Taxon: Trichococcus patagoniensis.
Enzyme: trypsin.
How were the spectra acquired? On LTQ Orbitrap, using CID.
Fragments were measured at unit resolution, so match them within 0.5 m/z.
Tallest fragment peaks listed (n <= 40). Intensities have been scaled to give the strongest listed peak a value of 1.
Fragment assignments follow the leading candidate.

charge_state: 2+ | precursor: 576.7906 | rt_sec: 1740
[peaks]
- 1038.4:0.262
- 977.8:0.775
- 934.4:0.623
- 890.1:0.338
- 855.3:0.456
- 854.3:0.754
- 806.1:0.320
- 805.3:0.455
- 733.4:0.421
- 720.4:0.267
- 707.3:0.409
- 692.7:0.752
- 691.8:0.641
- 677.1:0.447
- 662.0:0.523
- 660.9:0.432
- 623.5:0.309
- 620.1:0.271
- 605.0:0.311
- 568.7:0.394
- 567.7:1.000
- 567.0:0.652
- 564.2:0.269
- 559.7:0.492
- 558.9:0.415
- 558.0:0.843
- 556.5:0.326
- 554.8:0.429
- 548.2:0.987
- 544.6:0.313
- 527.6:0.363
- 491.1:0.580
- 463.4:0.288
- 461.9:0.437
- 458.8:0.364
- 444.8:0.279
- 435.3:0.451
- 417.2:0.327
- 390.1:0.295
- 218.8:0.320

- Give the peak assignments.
  435.3 is y3, 548.2 is y4, 677.1 is y5, 805.3 is y6, 934.4 is y7, 605.0 is b5, 417.2 is y3-H2O, 567.7 is precursor-H2O++

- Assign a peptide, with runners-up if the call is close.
  * AFEQELM(ox)IR (confidence 0.99)